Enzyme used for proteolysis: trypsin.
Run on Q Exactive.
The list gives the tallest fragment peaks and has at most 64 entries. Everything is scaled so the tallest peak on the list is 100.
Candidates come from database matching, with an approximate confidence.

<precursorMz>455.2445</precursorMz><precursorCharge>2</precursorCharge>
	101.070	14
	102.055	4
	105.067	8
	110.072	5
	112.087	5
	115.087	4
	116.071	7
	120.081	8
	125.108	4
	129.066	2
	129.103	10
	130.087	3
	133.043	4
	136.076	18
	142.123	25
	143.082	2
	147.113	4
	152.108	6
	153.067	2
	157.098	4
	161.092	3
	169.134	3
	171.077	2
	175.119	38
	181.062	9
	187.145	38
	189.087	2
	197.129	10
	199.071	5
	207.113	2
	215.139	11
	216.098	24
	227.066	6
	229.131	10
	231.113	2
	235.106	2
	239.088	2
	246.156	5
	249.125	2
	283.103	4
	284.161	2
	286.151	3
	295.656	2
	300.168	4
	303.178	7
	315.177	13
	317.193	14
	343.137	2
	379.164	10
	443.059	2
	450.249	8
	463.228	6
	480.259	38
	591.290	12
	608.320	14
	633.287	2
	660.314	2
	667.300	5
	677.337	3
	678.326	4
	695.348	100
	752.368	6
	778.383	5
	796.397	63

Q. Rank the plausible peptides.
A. ITSQYAAR
Assignment confidence: 0.99

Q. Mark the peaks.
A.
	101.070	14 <Imm-Q>
	102.055	4 <unknown>
	105.067	8 <unknown>
	110.072	5 <unknown>
	112.087	5 <Imm-R-NH3>
	115.087	4 <int AA-CO>
	116.071	7 <unknown>
	120.081	8 <unknown>
	125.108	4 <unknown>
	129.066	2 <unknown>
	129.103	10 <unknown>
	130.087	3 <unknown>
	133.043	4 <unknown>
	136.076	18 <Imm-Y>
	142.123	25 <unknown>
	143.082	2 <int AA>
	147.113	4 <unknown>
	152.108	6 <unknown>
	153.067	2 <unknown>
	157.098	4 <unknown>
	161.092	3 <int TS-CO>
	169.134	3 <unknown>
	171.077	2 <int TS-H2O>
	175.119	38 <y1>
	181.062	9 <unknown>
	187.145	38 <a2>
	189.087	2 <int TS>
	197.129	10 <b2-H2O>
	199.071	5 <unknown>
	207.113	2 <int YA-CO>
	215.139	11 <b2>
	216.098	24 <int SQ>
	227.066	6 <unknown>
	229.131	10 <y2-NH3>
	231.113	2 <unknown>
	235.106	2 <int YA>
	239.088	2 <unknown>
	246.156	5 <y2>
	249.125	2 <unknown>
	283.103	4 <unknown>
	284.161	2 <b3-H2O>
	286.151	3 <unknown>
	295.656	2 <unknown>
	300.168	4 <y3-NH3>
	303.178	7 <unknown>
	315.177	13 <unknown>
	317.193	14 <y3>
	343.137	2 <unknown>
	379.164	10 <int SQY>
	443.059	2 <unknown>
	450.249	8 <unknown>
	463.228	6 <y4-NH3>
	480.259	38 <y4>
	591.290	12 <y5-NH3>
	608.320	14 <y5>
	633.287	2 <unknown>
	660.314	2 <unknown>
	667.300	5 <unknown>
	677.337	3 <y6-H2O>
	678.326	4 <y6-NH3>
	695.348	100 <y6>
	752.368	6 <unknown>
	778.383	5 <y7-H2O>
	796.397	63 <y7>

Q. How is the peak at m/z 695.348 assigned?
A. The ion observed at m/z 695.348 is y6. It represents the last 6 residues (SQYAAR), charge 1+.

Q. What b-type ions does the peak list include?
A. b2.

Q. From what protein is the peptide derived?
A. Aldehyde oxidase/xanthine dehydrogenase a/b hammerhead domain-containing protein (HMPREF9195_01688, A0AA87NQ87, Treponema medium), residues 148 to 155.

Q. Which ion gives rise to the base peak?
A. What appears at m/z 695.348 is y6, namely the last 6 residues (SQYAAR), charge 1+.